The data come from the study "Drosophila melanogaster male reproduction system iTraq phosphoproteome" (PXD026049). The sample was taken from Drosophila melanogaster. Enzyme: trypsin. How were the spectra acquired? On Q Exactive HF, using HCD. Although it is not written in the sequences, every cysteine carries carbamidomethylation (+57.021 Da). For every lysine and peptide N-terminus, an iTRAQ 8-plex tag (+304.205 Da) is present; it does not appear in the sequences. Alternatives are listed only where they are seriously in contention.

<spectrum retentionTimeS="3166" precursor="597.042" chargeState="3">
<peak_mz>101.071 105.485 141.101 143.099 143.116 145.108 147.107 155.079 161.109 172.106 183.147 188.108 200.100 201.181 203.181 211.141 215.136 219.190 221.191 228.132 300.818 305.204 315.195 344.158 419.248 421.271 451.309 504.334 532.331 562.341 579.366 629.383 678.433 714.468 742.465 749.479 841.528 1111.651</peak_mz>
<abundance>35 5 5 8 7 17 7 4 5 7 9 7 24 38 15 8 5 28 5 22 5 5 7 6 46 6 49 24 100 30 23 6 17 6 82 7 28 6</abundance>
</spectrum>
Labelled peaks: imm(Q) 101.071, internal QA-28 172.106, internal LP-28 183.147, internal QA 200.100, internal LP 211.141, internal VQ 228.132, b1 419.248, y1 451.309, a2 504.334, b2 532.331, y2-17 562.341, y2 579.366, b3 629.383, y3 678.433, a4 714.468, b4 742.465, b5 841.528, b8 1111.651
Peptide call: NLPLVQAAVQK 99%
PTMs: only the fixed ones
Theoretical neutral mass: 1788.1083 Da
Intensity explained: 73%
Source protein: Odorant-binding protein 44a, isoform A (Obp44a, Q7K084)
Organism: Drosophila melanogaster